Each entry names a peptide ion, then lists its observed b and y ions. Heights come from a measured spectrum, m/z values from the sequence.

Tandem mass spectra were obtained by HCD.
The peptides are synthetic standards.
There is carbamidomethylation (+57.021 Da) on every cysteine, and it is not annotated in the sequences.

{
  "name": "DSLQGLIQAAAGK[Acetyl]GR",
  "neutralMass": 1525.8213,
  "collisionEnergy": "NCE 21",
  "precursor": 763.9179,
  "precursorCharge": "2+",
  "mz_array": [175.12,232.14,316.15,402.25,444.21,459.27,501.23,530.30,601.34,606.35,614.31,662.89,672.38,727.40,800.44,855.46,913.52,926.49,997.53,1026.61,1068.57,1083.63,1125.59,1211.69,1295.70],
  "intensity_array": [2,30,9,11,18,46,11,41,43,40,50,20,50,46,100,18,83,28,22,15,26,64,5,9,18],
  "annotation": ["y1","y2","b3","y3","b4","y4","b5","y5","y6","y12^2+","b6","y13^2+","y7","b7","y8","b8","y9","b9","b10","y10","b11","y11","b12","y12","b13"]
}

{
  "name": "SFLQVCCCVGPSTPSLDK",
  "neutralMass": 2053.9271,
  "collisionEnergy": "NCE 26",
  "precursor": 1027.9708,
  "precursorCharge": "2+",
  "mz_array": [147.11,235.11,262.14,348.19,476.25,559.31,575.32,660.36,844.44,854.38,901.46,910.92,1000.53,1154.48,1160.56,1320.59,1480.62,1579.69],
  "intensity_array": [4,22,11,10,30,97,36,9,45,25,100,8,25,22,10,25,48,21],
  "annotation": ["y1","b2","y2","b3","b4","y5","b5","y6","y8","y15^2+","y9","y16^2+","y10","b9","y11","y12","y13","y14"]
}

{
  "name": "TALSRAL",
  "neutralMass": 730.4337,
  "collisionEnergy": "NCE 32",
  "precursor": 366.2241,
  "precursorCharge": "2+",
  "mz_array": [132.10,173.09,203.14,280.18,359.24,446.27,559.36,630.39],
  "intensity_array": [4,23,2,1,3,60,100,33],
  "annotation": ["y1","b2","y2","y5^2+","y3","y4","y5","y6"]
}

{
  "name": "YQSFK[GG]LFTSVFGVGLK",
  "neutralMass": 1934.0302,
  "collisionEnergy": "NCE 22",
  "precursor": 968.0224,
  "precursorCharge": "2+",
  "mz_array": [292.13,317.22,379.16,473.31,526.23,620.38,719.45,768.37,778.95,806.48,822.46,881.45,886.49,907.52,1028.52,1054.59,1129.57,1167.68,1315.67,1409.82,1462.74,1618.83,1643.92],
  "intensity_array": [45,61,15,25,8,26,16,46,20,28,100,64,11,54,33,74,18,76,10,30,13,17,24],
  "annotation": ["b2","y3","b3","y5","b4","y6","y7","b5","y13^2+","y8","y14^2+","b6","y15^2+","y9","b7","y10","b8","y11","b10","y12","b11","b13","y14"]
}

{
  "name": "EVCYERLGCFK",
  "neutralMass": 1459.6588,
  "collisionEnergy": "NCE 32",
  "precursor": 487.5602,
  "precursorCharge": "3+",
  "mz_array": [147.11,229.12,294.18,390.71,454.21,455.23,511.23,536.77,616.78,624.32,666.32,780.42,909.46,1072.52],
  "intensity_array": [14,3,10,12,3,31,9,83,100,6,4,4,7,3],
  "annotation": ["y1","b2","y2","y6^2+","y3","y7^2+","y4","y8^2+","y9^2+","y5","y10^2+","y6","y7","y8"]
}

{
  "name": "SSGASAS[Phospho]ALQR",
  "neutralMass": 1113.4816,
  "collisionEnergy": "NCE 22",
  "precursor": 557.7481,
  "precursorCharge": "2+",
  "mz_array": [175.07,175.12,232.09,303.13,303.18,390.16,406.69,416.26,442.21,461.20,470.72,487.30,514.23,654.30,725.33,812.37,883.40,940.42],
  "intensity_array": [21,23,23,50,30,13,18,10,6,6,51,10,22,40,33,100,14,42],
  "annotation": ["b2","y1","b3","b4","y2","b5","y7^2+","y3","y8^2+","b6","y9^2+","y4","y10^2+","y5","y6","y7","y8","y9"]
}

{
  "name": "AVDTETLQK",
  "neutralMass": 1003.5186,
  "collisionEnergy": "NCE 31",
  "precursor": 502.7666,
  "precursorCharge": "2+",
  "mz_array": [147.11,171.11,275.17,286.14,387.19,388.26,489.30,618.35,719.39,834.42,933.49],
  "intensity_array": [5,32,13,6,1,7,15,8,22,100,3],
  "annotation": ["y1","b2","y2","b3","b4","y3","y4","y5","y6","y7","y8"]
}

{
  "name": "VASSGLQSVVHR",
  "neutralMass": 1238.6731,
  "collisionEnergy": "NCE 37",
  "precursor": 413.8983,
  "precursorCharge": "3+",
  "mz_array": [156.59,171.11,175.12,206.13,258.14,312.18,345.18,402.20,411.25,510.31,515.28,533.29,597.35,725.41,838.49,895.51,982.54],
  "intensity_array": [2,40,76,2,9,38,7,2,50,30,2,2,100,68,11,17,9],
  "annotation": ["y2^2+","b2","y1","y3^2+","b3","y2","b4","b5","y3","y4","b6","b11^2+","y5","y6","y7","y8","y9"]
}

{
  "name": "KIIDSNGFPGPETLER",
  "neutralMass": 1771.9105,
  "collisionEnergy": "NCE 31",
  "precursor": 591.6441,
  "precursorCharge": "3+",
  "mz_array": [175.12,242.19,304.16,336.19,355.27,364.70,372.70,401.21,417.25,449.74,470.30,518.29,523.27,557.33,647.34,671.37,728.39,744.39,801.41,875.46,898.46,1029.54],
  "intensity_array": [9,2,2,2,5,5,29,2,4,78,4,16,2,3,10,2,48,30,49,19,100,1],
  "annotation": ["y1","b2","y2","b6^2+","b3","b7^2+","y6^2+","y7^2+","y3","y8^2+","b4","y4","y9^2+","b5","y5","b6","b7","y6","y7","b8","y8","b10"]
}

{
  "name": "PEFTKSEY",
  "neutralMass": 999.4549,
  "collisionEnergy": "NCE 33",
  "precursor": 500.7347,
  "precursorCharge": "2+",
  "mz_array": [182.08,227.10,374.17,387.69,410.20,475.22,526.25,603.31,627.30,774.37,819.39,903.41],
  "intensity_array": [93,100,22,6,8,14,52,7,37,55,7,43],
  "annotation": ["y1","b2","b3","y6^2+","b7^2+","b4","y4","b5","y5","y6","b7","y7"]
}

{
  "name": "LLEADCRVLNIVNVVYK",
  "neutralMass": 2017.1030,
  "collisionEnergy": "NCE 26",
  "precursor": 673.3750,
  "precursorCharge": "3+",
  "mz_array": [147.11,227.18,310.18,356.22,409.24,427.26,479.24,592.81,622.36,649.35,721.42,738.92,796.43,831.95,834.51,896.47,948.55,953.02,957.48,1061.64,1184.61],
  "intensity_array": [4,23,6,4,3,1,2,4,3,2,6,10,11,29,2,100,4,20,2,2,1],
  "annotation": ["y1","b2","y2","b3","y3","b4","b8^2+","b10^2+","y5","b11^2+","y6","y12^2+","y13^2+","y14^2+","y7","y15^2+","y8","y16^2+","b8","y9","b10"]
}